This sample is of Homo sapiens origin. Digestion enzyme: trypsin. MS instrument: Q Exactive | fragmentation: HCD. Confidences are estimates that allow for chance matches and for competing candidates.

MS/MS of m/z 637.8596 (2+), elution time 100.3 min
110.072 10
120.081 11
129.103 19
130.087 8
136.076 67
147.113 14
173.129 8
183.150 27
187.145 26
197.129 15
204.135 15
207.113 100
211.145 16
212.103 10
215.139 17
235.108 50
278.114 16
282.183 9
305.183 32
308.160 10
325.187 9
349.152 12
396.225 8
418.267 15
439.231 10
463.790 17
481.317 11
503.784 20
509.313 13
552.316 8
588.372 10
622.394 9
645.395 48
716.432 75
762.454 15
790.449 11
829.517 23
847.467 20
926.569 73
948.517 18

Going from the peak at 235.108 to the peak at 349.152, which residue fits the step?
Peak-to-peak difference 114.044; matches asparagine (N), residue mass 114.043.

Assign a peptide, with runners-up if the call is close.
  AYNPLAGGLLTGK (almost certain)

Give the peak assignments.
129.103 [y1-H2O], 130.087 [y1-NH3], 136.076 [immonium Y], 147.113 [y1], 183.150 [int PL-CO], 187.145 [int LT-CO], 197.129 [int LT-H2O], 204.135 [y2], 207.113 [a2], 211.145 [int PL], 212.103 [int NP], 215.139 [int LT], 235.108 [b2], 278.114 [int YN], 282.183 [int PLA], 305.183 [y3], 325.187 [int NPL], 349.152 [b3], 396.225 [int NPLA], 418.267 [y4], 463.790 [y10++], 509.313 [int PLAGGL], 588.372 [y6], 645.395 [y7], 716.432 [y8], 829.517 [y9], 926.569 [y10]

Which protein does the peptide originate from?
Aflatoxin B1 aldehyde reductase member 2 (AKR7A2, O43488), residues 224 to 236 (not unique: other genes encoding it, 1).

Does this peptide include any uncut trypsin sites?
It has none.

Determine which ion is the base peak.
What appears at m/z 207.113 is a2, namely the first 2 residues (AY), charge 1+, minus CO.